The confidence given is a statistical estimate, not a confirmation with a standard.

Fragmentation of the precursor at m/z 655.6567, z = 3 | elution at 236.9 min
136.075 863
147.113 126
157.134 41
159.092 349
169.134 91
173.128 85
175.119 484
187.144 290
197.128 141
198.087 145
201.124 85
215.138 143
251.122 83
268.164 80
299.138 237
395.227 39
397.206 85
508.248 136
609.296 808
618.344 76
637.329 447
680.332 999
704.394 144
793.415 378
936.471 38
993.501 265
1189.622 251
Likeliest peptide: GSAAMAGVMPVAELATAFDR
Confidence in the match: high
Runners-up: none close
Formula: C84H137N23O27S2
Calculated mass: 1963.9496 Da
Intensity explained: 56%
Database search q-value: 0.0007
Protein: Chemotaxis protein CheA (PP_4988, Q88D40)
Species: Pseudomonas putida
Stretches of unproven order: G1-M9, P10-V11, A12-E13, A17-D19
Peak annotations: 175.119 = y1+, 508.248 = y4+, 609.296 = y5+, 680.332 = y6+, 793.415 = y7+, 397.206 = y7++, 993.501 = y9+, 1189.622 = y11+, 198.087 = b3-H2O+, 169.134 = internal PV-CO, 197.128 = internal PV, 268.164 = internal PVA

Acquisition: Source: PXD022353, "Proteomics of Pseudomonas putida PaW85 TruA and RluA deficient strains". Biological source: Pseudomonas putida KT2440. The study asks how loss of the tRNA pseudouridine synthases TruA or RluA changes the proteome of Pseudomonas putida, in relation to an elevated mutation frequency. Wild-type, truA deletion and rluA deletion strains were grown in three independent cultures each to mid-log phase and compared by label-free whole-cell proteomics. The sample: strain: PaW85 (KT2440 isogenic); material: whole cells; genotype: truA deletion; medium: M9 glucose + casamino acids; time: mid-log phase. The digestion used trypsin. The data come from LTQ Orbitrap XL.